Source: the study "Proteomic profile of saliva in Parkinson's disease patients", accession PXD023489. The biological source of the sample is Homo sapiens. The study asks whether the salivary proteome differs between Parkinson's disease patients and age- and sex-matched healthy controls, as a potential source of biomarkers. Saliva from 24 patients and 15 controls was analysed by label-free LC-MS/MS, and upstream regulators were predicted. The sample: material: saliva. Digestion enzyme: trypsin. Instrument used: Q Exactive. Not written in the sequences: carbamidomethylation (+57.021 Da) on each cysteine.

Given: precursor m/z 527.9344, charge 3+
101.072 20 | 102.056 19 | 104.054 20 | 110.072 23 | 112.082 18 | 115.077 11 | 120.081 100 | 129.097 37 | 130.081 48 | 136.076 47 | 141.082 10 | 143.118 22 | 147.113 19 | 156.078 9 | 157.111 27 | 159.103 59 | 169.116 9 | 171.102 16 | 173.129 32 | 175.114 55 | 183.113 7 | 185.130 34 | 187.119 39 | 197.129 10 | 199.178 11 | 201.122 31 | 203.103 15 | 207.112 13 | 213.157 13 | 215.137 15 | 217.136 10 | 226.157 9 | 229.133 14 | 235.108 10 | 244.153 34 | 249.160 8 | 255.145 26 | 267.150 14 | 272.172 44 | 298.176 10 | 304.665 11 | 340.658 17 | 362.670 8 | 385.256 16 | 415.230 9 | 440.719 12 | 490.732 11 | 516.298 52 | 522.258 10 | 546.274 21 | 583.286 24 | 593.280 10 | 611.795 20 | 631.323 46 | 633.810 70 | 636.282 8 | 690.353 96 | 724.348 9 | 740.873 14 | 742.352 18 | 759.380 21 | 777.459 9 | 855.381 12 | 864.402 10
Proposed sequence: TTLTGLDVQDMLPR + a sodium ion in place of a proton (+21.982 Da) (site open)
Probability: 90%
Protein: Carbonic anhydrase 6 (CA6, P23280); Neutral mass: 1580.781 Da
Marked peaks:
101.072 20 "Imm-Q" | 102.056 19 "n/a" | 104.054 20 "Imm-M" | 110.072 23 "n/a" | 112.082 18 "n/a" | 115.077 11 "n/a" | 120.081 100 "n/a" | 129.097 37 "n/a" | 130.081 48 "n/a" | 136.076 47 "n/a" | 141.082 10 "n/a" | 143.118 22 "n/a" | 147.113 19 "n/a" | 156.078 9 "n/a" | 157.111 27 "n/a" | 159.103 59 "n/a" | 169.116 9 "n/a" | 171.102 16 "n/a" | 173.129 32 "n/a" | 175.114 55 "n/a" | 183.113 7 "n/a" | 185.130 34 "n/a" | 187.119 39 "n/a" | 197.129 10 "n/a" | 199.178 11 "n/a" | 201.122 31 "n/a" | 203.103 15 "b2" | 207.112 13 "n/a" | 213.157 13 "n/a" | 215.137 15 "n/a" | 217.136 10 "n/a" | 226.157 9 "n/a" | 229.133 14 "n/a" | 235.108 10 "n/a" | 244.153 34 "n/a" | 249.160 8 "n/a" | 255.145 26 "y2-NH3" | 267.150 14 "n/a" | 272.172 44 "y2" | 298.176 10 "b3-H2O" | 304.665 11 "n/a" | 340.658 17 "n/a" | 362.670 8 "n/a" | 385.256 16 "y3" | 415.230 9 "n/a" | 440.719 12 "n/a" | 490.732 11 "n/a" | 516.298 52 "y4" | 522.258 10 "prec-NH3^3" | 546.274 21 "n/a" | 583.286 24 "y10^2" | 593.280 10 "n/a" | 611.795 20 "n/a" | 631.323 46 "y5" | 633.810 70 "y11^2" | 636.282 8 "n/a" | 690.353 96 "y12^2" | 724.348 9 "b7" | 740.873 14 "y13^2" | 742.352 18 "y6-NH3" | 759.380 21 "y6" | 777.459 9 "n/a" | 855.381 12 "n/a" | 864.402 10 "n/a"